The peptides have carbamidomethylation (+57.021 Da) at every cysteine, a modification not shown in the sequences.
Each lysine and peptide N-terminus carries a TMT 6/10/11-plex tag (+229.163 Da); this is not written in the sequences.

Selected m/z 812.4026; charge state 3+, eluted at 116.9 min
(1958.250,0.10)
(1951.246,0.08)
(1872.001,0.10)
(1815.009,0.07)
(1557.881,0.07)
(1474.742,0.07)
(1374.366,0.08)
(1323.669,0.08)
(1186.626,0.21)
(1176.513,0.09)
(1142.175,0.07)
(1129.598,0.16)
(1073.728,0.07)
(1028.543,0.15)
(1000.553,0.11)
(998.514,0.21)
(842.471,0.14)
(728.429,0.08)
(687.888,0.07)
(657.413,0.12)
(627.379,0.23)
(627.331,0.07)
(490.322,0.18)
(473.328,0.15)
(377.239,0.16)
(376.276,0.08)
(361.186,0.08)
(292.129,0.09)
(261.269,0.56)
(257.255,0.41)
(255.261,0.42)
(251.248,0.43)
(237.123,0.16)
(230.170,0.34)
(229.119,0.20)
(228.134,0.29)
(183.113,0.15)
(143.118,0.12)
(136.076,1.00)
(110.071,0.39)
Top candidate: FIHTNWTGHGGNVSSTTYQV (very likely, 90%)
PTMs: only the fixed ones | Matched intensity: 49% | Cleavages seen: 9 of 19 | From protein: 6-phosphogluconate dehydrogenase, decarboxylating (MGAL_10B021916, A0A8B6H4C2) | Residues: 510-529 | Protein's organism: Mytilus galloprovincialis | Order taken from the database: G10-V20
Peak assignments: 136.076 -> imm Y, 110.071 -> imm H, 230.170 -> cleaved tag, 228.134 -> y2-H2O, 627.379 -> b3, 1186.626 -> b8, 229.119 -> y2-NH3, 490.322 -> b2, 377.239 -> b1, 1129.598 -> b7, 1028.543 -> b6, 842.471 -> b5, 1000.553 -> a6, 728.429 -> b4, 1323.669 -> b9

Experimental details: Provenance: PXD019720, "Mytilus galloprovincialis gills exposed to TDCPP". The sample was prepared from Mytilus galloprovincialis. enzyme=trypsin. Spectrometer: LTQ Orbitrap Elite.